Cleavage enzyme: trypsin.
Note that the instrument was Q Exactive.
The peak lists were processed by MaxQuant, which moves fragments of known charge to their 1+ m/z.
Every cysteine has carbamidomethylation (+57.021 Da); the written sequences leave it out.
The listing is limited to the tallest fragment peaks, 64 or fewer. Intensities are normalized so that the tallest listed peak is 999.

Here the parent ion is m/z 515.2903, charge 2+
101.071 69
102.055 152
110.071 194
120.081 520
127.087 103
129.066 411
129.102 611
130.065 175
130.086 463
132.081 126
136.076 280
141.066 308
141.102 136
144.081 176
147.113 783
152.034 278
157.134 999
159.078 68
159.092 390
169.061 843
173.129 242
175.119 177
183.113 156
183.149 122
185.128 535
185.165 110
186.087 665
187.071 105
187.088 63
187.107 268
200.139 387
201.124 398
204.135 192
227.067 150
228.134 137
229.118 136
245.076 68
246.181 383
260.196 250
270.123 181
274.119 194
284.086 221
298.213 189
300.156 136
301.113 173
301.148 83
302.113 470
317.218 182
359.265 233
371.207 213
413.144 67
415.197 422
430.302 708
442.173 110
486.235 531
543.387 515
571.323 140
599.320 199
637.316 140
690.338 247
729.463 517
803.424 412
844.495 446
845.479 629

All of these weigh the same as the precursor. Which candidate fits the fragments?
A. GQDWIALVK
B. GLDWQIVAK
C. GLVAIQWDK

A, sequence GQDWIALVK.

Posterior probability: 99%
Peaks accounted for: y1 at 147.113; y2 at 246.181; y3 at 359.265; y4 at 430.302; y5 at 543.387; y6 at 729.463; y7 at 844.495; b2 at 186.087; b3 at 301.113; y1-H2O at 129.102; y1-NH3 at 130.086; b2-NH3 at 169.061; b3-NH3 at 284.086; internal IAL at 298.213; internal WIA at 371.207; internal DWI at 415.197; internal DWIA at 486.235; immonium Q at 101.071; immonium W at 159.092